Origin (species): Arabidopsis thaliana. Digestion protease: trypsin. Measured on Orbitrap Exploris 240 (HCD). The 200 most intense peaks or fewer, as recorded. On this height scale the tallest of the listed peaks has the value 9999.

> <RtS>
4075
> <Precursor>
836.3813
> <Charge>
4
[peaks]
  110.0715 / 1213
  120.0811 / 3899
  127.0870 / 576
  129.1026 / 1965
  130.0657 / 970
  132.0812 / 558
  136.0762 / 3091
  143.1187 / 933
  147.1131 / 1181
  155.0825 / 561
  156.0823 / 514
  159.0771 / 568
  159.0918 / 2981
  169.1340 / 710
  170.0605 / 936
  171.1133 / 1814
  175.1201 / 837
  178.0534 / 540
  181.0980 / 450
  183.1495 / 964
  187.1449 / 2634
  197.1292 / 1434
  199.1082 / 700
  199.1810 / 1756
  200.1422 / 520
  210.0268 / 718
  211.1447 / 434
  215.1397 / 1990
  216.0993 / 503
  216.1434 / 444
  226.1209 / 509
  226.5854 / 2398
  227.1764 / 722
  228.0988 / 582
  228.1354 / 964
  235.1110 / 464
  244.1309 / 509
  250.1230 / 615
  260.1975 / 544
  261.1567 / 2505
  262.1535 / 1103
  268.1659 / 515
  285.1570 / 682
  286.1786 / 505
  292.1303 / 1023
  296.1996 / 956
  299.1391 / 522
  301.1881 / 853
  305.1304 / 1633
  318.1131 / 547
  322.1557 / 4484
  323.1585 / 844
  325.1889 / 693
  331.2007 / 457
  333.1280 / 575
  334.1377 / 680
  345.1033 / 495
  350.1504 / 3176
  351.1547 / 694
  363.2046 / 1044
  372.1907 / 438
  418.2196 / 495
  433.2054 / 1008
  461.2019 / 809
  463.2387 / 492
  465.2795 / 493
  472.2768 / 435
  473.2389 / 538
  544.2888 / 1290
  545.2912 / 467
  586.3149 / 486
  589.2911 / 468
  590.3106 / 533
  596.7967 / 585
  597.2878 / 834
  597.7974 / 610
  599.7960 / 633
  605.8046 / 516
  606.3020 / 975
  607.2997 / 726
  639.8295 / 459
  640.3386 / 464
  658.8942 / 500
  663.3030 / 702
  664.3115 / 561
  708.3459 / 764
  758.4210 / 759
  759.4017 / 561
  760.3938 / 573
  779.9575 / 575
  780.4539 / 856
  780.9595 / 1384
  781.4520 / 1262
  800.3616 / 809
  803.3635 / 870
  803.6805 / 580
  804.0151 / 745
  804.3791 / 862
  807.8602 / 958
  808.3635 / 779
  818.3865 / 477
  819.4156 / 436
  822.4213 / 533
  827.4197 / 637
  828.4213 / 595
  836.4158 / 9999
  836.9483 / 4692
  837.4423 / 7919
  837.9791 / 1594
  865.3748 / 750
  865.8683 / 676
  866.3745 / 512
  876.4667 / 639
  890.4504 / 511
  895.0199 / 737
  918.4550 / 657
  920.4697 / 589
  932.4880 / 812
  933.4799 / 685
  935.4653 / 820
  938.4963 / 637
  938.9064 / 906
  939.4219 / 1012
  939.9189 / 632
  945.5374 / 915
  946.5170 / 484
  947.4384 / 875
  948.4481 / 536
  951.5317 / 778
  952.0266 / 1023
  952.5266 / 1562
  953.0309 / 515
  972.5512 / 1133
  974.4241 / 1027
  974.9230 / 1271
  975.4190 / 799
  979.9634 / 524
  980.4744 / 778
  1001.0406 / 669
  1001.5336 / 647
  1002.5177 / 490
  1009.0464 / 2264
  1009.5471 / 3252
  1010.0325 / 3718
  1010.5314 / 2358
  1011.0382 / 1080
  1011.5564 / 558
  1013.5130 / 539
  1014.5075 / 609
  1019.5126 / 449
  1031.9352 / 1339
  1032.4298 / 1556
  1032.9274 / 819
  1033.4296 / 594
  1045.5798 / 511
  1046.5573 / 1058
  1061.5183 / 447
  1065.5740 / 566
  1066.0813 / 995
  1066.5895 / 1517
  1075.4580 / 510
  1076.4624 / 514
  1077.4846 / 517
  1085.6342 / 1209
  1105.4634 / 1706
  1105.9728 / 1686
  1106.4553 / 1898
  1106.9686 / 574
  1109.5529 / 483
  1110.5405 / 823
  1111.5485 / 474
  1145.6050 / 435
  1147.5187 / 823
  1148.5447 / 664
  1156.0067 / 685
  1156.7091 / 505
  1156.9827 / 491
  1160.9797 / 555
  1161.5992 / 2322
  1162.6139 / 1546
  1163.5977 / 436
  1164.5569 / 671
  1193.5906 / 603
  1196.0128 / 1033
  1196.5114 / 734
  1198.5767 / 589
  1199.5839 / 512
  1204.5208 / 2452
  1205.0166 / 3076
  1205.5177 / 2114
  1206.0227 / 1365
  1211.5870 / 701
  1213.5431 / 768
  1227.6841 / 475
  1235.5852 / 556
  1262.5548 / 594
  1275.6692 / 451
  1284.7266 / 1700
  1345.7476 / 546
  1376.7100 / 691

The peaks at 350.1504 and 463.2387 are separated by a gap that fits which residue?
A difference of 113.0883 is observed; it matches leucine or isoleucine (L/I), residue mass 113.0841.

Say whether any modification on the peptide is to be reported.
Yes, namely carbamidomethylation on C16.

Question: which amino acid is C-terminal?
Lysine, i.e. K.

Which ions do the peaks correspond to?
147.11 y1 +K, 261.16 y2 +N, 433.21 y4 +GD, 663.30 y6 +TE, 800.36 y7 +H, 947.44 y8 +F, 1076.46 y9 +E, 1213.54 y10 +H, 807.86 y13^2+ +C[+57.0215]QL, 865.37 y14^2+ +D, 938.91 y15^2+ +F, 974.42 y16^2+ +A, 1031.94 y17^2+ +D, 1105.46 y18^2+ +F, 1156.01 y19^2+ +T, 1204.52 y20^2+ +P, 803.36 y20^3+, 350.15 b2 +WY, 463.24 b3 +I, 708.35 b6 +TSG, 935.47 b8 +LN, 129.10 y1-H2O, 244.13 y2-NH3, 1196.01 y20-NH3^2+, 918.46 b8-NH3, 1014.51 b9-H2O, 322.16 a2, 285.16 int(GLN), 325.19 int(LNP), 372.19 int(SGLN), 110.07 imm. H, 120.08 imm. F, 136.08 imm. Y, 159.09 imm. W, 323.16 a2 isotope, 351.15 b2 isotope, 664.31 y6 isotope, 808.36 y13^2+ isotope, 948.45 y8 isotope, 974.92 y16^2+ isotope, 975.42 y16^2+ 2nd isotope, 1032.43 y17^2+ isotope, 1032.93 y17^2+ 2nd isotope, 1033.43 y17^2+ 3rd isotope, 1105.97 y18^2+ isotope, 1196.51 y20-NH3^2+ isotope, 1205.02 y20^2+ isotope, 1205.52 y20^2+ 2nd isotope, 1206.02 y20^2+ 3rd isotope

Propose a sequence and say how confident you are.
  WYITSGLNPTFDAFDC[+57.0215]QLHEFHTEGDNK (near certain, 99%)

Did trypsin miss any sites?
No, none.

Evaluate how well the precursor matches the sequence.
That is an error of +7.1 ppm, since the calculated m/z is 836.3754.